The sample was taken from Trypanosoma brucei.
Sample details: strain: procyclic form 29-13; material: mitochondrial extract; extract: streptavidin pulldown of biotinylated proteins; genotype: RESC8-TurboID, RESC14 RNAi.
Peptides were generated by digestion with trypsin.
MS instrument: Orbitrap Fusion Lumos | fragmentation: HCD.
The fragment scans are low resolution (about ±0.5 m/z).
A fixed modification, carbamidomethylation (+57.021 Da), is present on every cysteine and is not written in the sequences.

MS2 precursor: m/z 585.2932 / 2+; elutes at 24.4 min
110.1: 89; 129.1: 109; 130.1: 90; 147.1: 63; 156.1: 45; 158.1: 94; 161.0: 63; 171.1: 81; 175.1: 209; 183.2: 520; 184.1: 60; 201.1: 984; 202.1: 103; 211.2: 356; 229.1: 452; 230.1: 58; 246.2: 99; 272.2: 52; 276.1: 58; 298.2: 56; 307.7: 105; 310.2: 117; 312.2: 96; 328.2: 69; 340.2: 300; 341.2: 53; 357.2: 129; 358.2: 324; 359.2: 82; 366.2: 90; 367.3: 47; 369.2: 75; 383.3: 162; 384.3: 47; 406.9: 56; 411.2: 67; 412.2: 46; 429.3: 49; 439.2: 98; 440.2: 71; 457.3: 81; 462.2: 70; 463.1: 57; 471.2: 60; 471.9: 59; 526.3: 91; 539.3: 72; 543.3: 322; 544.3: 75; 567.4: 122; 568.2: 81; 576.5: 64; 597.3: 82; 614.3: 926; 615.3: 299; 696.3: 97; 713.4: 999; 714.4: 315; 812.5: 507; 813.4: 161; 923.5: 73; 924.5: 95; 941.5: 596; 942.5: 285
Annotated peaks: 175.1 (y_1+), 246.2 (y_2+), 383.3 (y_3+), 543.3 (y_4+), 614.3 (y_5+), 307.7 (y_5++), 713.4 (y_6+), 357.2 (y_6++), 812.5 (y_7+), 406.9 (y_7++), 941.5 (y_8+), 229.1 (b_2+), 358.2 (b_3+), 457.3 (b_4+), 924.5 (b_8+), 158.1 (y_1-NH3+), 366.2 (y_3-NH3+), 526.3 (y_4-NH3+), 597.3 (y_5-NH3+), 696.3 (y_6-NH3+), 923.5 (y_8-H2O+), 211.2 (b_2-H2O+), 340.2 (b_3-H2O+), 439.2 (b_4-H2O+), 539.3 (b_5-NH3+), 201.1 (a_2+), 429.3 (a_4+), 110.1 (imm. H), 359.2 (b_3+ iso1), 384.3 (y_3+ iso1), 544.3 (y_4+ iso1), 615.3 (y_5+ iso1), 714.4 (y_6+ iso1), 813.4 (y_7+ iso1), 942.5 (y_8+ iso1)
Peptide call: EVEVVACHAR (prob. 99%)
Calculated mass: 1168.5659 Da
Matched intensity: 78%
Cleavages seen: 8 of 9
Source protein: Uncharacterized protein (Tb09.211.0950, Q38E61)
Protein positions: 258-267
Species: Trypanosoma brucei
Observed mass: 1168.572 Da